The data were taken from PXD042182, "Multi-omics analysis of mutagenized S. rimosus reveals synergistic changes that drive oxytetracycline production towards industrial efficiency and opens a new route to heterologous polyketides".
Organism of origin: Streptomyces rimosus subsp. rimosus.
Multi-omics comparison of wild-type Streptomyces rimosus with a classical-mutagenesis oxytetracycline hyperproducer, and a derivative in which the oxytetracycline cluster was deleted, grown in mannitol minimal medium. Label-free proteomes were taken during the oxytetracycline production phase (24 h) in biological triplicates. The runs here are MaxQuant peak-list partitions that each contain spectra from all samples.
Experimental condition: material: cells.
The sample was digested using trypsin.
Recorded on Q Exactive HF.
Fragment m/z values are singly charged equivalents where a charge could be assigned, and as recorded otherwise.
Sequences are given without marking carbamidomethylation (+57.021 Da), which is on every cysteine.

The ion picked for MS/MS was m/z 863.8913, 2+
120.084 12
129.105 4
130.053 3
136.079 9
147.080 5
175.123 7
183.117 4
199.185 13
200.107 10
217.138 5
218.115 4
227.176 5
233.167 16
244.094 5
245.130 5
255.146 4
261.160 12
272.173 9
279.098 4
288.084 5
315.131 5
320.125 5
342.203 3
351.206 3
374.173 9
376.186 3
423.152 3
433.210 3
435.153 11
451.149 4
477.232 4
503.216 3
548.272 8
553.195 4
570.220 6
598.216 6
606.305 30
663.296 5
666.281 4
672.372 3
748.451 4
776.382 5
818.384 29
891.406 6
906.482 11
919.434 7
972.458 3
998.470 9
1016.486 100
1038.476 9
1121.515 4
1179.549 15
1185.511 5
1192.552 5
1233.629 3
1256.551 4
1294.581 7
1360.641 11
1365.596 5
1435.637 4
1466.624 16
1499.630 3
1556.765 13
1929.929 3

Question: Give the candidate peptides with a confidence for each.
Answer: IFGDDYPTPDGTCIR
Confidence in the match: 99%

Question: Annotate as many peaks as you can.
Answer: 233.167 -> a(2) | 261.160 -> b(2) | 279.098 -> internal DY | 288.084 -> internal GDD | 320.125 -> internal FGD | 433.210 -> b(4) | 435.153 -> internal FGDD | 451.149 -> internal GDDY | 606.305 -> y(5) | 818.384 -> y(7) | 919.434 -> y(8) | 998.470 -> y(9)-H2O | 1016.486 -> y(9) | 1179.549 -> y(10) | 1294.581 -> y(11) | 1466.624 -> y(13)

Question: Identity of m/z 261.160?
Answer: m/z 261.160, ion b(2), the first 2 residues (IF), charge 1+.

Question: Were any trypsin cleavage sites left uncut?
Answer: There are none.